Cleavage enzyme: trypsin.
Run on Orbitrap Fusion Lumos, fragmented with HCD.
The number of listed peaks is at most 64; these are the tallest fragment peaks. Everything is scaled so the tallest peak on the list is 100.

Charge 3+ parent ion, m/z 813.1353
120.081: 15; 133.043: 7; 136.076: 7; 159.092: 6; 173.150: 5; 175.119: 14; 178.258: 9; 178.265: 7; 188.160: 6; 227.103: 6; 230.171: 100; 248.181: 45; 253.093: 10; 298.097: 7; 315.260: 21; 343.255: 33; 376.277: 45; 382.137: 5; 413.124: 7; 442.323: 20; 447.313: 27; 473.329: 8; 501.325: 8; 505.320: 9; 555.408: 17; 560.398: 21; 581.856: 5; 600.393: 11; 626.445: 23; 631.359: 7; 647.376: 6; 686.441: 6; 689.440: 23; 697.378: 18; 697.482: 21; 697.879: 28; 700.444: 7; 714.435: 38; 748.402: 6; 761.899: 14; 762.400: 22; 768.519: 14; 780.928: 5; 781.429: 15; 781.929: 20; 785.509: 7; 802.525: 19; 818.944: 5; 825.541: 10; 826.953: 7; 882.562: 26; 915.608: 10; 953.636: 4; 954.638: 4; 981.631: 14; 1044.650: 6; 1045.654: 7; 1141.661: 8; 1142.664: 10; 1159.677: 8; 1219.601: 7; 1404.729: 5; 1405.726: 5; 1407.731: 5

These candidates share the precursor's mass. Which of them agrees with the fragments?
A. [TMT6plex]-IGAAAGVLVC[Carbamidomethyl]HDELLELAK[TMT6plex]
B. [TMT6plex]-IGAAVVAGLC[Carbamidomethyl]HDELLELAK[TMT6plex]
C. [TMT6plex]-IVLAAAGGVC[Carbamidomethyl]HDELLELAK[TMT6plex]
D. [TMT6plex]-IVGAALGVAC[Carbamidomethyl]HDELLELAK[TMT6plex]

C

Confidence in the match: confident
Peak labels:
* 230.171 = cleaved tag
* 376.277 = y1
* 343.255 = b1
* 697.879 = b12²⁺ isotope
* 447.313 = y2
* 882.562 = b8
* 689.440 = y4
* 626.445 = b4
* 762.400 = b13²⁺ isotope
* 560.398 = y3
* 697.482 = b5
* 315.260 = a1
* 442.323 = b2
* 802.525 = y5
* 697.378 = b12²⁺
* 555.408 = b3
* 981.631 = b9
* 768.519 = b6
* 761.899 = b13²⁺
* 915.608 = y6
* 1142.664 = b10 isotope
* 825.541 = b7
* 253.093 = int HD
* 1141.661 = b10
* 1159.677 = y8
* 413.124 = int C[Carbamidomethyl]HD
* 298.097 = int C[Carbamidomethyl]H
* 1045.654 = y7 isotope
* 133.043 = immonium C(cam)
* 1044.650 = y7
* 382.137 = int HDE
* 954.638 = a9 isotope
* 953.636 = a9